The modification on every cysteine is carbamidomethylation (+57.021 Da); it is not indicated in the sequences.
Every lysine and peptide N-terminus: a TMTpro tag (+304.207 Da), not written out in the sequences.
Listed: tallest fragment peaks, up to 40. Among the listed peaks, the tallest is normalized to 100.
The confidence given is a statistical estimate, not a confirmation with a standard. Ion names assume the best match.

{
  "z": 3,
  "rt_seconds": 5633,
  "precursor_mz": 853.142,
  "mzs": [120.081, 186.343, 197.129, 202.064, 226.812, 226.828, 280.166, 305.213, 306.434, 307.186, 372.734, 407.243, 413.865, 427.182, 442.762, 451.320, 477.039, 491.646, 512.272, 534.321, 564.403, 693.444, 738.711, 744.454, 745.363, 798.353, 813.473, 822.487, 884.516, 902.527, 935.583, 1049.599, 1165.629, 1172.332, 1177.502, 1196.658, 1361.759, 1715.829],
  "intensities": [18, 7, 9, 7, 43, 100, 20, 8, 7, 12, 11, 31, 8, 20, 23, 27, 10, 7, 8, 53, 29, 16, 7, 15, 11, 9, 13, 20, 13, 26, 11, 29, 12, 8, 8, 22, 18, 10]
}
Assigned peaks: [(451.320, "y(1)+ +K"), (564.403, "y(2)+ +L"), (693.444, "y(3)+ +E"), (822.487, "y(4)+ +E"), (935.583, "y(5)+ +L"), (1165.629, "y(7)+ +DD"), (1361.759, "y(9)+ +PV"), (534.321, "b(3)+ +GAT"), (744.454, "b(5)+ +PL"), (902.527, "b(7)+ +SA"), (1049.599, "b(8)+ +F"), (1196.658, "b(9)+ +F"), (813.473, "b(6)-H2O+"), (884.516, "b(7)-H2O+"), (197.129, "int PV"), (427.182, "int PVDD"), (120.081, "imm F"), (305.213, "tag ion")]
Top candidate: GATPLSAFFPVDDLEELK
Match probability: 99%
Other contenders: none found
PTMs: only the fixed ones
Monoisotopic mass: 2556.3973 Da
Explained intensity: 51%
Backbone bonds with an ion: 11 of 17
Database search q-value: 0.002
Protein's organism: Bdellovibrio bacteriovorus
Observed mass: 2556.404 Da
Stretches of unproven order: G1-T3, P4-L5, S6-A7, P10-V11

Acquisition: Source organism: Bdellovibrio bacteriovorus HD100. Sample details: strain: HD100 and K-12 MG1655; material: cell pellet; genotype: wild type; medium: Ca/HEPES buffer. Enzyme: trypsin. Measurements were performed with Orbitrap Fusion Lumos as the instrument.